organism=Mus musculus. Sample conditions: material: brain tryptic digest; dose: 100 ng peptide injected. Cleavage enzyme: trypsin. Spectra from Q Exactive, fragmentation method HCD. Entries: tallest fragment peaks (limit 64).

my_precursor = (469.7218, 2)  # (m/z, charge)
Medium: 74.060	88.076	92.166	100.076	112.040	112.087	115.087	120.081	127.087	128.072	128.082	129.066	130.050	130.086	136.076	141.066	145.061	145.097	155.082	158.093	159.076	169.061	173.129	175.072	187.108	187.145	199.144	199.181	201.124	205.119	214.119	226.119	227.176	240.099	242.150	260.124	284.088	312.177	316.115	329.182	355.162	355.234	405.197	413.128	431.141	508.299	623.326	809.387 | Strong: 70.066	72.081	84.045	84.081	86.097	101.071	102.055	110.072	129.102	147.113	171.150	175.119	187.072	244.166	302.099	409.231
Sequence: (ac)-SGEDVPHR (confident, 99%)
Mods: acetylation on the N-terminus | Chemical formula: C38H59N13O15 | Calculated monoisotopic mass: 937.4254 Da | Precursor error: +3.9 ppm | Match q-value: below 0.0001 | Taxon: Mus musculus | Neutral mass: 937.429 Da | Residues whose order the peaks leave open: none
Assigned peaks: [(70.07, "imm P"), (72.08, "imm V"), (84.05, "imm E-H2O"), (102.06, "a1"), (110.07, "imm H"), (112.09, "imm R-NH3"), (130.05, "b1"), (158.09, "y1-NH3"), (159.08, "a2"), (169.06, "b2-H2O"), (175.12, "y1"), (187.07, "b2"), (284.09, "int(GED-H2O)"), (302.10, "int(GED)"), (312.18, "y2"), (316.12, "b3"), (405.20, "y7++"), (409.23, "y3"), (413.13, "b4-H2O"), (431.14, "b4"), (508.30, "y4"), (623.33, "y5"), (809.39, "y7")]